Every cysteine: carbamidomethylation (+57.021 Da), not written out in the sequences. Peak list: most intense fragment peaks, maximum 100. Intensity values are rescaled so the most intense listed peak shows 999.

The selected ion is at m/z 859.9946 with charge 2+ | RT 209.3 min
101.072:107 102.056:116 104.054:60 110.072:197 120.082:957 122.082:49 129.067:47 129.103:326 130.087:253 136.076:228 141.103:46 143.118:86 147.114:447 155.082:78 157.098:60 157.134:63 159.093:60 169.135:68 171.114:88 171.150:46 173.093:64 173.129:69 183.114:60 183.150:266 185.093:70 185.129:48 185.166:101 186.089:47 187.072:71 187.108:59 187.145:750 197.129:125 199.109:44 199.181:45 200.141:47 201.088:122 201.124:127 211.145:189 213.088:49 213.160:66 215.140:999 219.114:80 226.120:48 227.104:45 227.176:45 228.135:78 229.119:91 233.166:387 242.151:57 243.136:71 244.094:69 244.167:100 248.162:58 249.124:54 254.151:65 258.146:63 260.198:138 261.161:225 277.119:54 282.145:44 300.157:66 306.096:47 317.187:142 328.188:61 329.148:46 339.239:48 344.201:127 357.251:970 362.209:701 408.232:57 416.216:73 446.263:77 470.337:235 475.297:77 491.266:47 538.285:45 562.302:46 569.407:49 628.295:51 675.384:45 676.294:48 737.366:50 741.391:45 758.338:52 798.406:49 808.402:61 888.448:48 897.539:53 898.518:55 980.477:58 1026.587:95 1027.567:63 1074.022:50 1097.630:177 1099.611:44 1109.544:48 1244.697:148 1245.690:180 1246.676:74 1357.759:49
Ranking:
1) TLFIFAENDVVIPLK (firm)
Chemical formula: C83H131N17O22
Theoretical neutral mass: 1717.9655 Da
Precursor mass error: +5.3 ppm
Bond coverage: 11 of 14
Source protein: Carboxymethylenebutenolidase homolog (CMBL, Q96DG6)
Location: 171-185
Neutral mass: 1717.975 Da
Order not fixed by the main ion series: T1-L2, N8-V10
Marked peaks: 147.11 [y1+ +K], 260.20 [y2+ +L], 357.25 [y3+ +P], 470.34 [y4+ +I], 569.41 [y5+ +V], 897.54 [y8+ +NDV], 1026.59 [y9+ +E], 1097.63 [y10+ +A], 1244.70 [y11+ +F], 215.14 [b2+ +TL], 362.21 [b3+ +F], 475.30 [b4+ +I], 129.10 [y1-H2O+], 130.09 [y1-NH3+], 339.24 [y3-H2O+], 197.13 [b2-H2O+], 344.20 [b3-H2O+], 675.38 [b6-H2O+], 187.15 [a2+], 173.09 [int AE-CO], 183.15 [int IP-CO], 185.17 [int VI-CO], 201.09 [int AE], 211.15 [int IP], 213.16 [int VI], 219.11 [int FA], 233.17 [int LF-CO], 244.09 [int EN], 261.16 [int LF], 329.15 [int NDV], 408.23 [int FIF], 102.06 [immonium E], 120.08 [immonium F], 1245.69 [y11+ 13C]

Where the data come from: This one is from Homo sapiens. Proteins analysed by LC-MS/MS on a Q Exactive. Experimental condition: method: Q Exactive, LC-MS/MS. Tandem mass spectra were obtained by HCD.